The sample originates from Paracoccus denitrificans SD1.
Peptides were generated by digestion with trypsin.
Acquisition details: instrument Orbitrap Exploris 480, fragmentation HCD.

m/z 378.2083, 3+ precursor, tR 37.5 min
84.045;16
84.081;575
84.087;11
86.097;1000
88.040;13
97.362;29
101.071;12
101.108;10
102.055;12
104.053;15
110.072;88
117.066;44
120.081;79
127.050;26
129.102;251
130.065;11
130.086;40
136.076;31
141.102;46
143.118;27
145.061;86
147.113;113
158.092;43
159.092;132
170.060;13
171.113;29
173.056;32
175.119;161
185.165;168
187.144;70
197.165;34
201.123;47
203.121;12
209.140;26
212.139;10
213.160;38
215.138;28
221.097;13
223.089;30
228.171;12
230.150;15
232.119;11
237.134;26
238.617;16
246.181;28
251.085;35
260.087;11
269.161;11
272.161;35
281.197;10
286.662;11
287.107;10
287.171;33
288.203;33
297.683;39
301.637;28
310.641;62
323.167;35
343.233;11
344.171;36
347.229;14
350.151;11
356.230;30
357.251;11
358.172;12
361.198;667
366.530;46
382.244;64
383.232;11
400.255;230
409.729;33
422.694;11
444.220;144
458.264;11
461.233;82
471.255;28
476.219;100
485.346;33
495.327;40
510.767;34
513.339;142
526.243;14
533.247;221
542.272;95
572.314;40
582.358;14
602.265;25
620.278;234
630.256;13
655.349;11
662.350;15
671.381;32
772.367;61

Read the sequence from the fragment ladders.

The precursor ion at m/z 378.2083 carries charge 3+, so its neutral mass is 1131.603 Da.

We read the y series from the C-terminus, starting from water plus a proton (19.018):
y1 175.119: +156.101 = R
y2 361.198: +186.079 = W
y4 533.247: +172.049 = a gap that fits D + G (order open)
y5 620.278: +87.031 = S
Final y -> MH+: 512.33 = a gap, not read here

Reading the b ions from the N-terminus, with a proton (1.007) as the start:
b2 230.150: +229.143 = a gap that fits K + T (order open)
b3 343.233: +113.083 = L/I
b4 400.255: +57.022 = G
b5 513.339: +113.084 = L/I

Partial sequence: {229.143}LGLS{172.049}WR. Mass does not tell L from I, so L stands for either.

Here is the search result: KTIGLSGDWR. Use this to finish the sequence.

KT accounts for the 229.143 gap (calc. 229.143).
GD accounts for the 172.049 gap (calc. 172.048).
The peptide's calculated mass is 1131.604 Da.

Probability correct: 0.99
Fragment assignments: 84.081 is imm(K-NH3) | 86.097 is imm(L/I) | 88.040 is imm(D) | 101.108 is a(1)+ | 117.066 is int SG-CO | 127.050 is int SG-H2O | 143.118 is int IG-CO | 145.061 is int SG | 158.092 is y(1)-NH3+ | 159.092 is imm(W) | 171.113 is int IG | 173.056 is int GD | 175.119 is y(1)+ | 187.144 is int TI-CO | 201.123 is int LS | 212.139 is b(2)-H2O+ | 215.138 is int TI | 230.150 is b(2)+ | 238.617 is y(3)++ | 260.087 is int SGD | 272.161 is int TIG | 301.637 is y(5)-H2O++ | 310.641 is y(5)++ | 343.233 is b(3)+ | 344.171 is y(2)-NH3+ | 361.198 is y(2)+ | 382.244 is b(4)-H2O+ | 383.232 is b(4)-NH3+ | 400.255 is b(4)+ | 485.346 is a(5)+ | 495.327 is b(5)-H2O+ | 513.339 is b(5)+ | 533.247 is y(4)+ | 582.358 is b(6)-H2O+ | 602.265 is y(5)-H2O+ | 620.278 is y(5)+ | 772.367 is y(7)-H2O+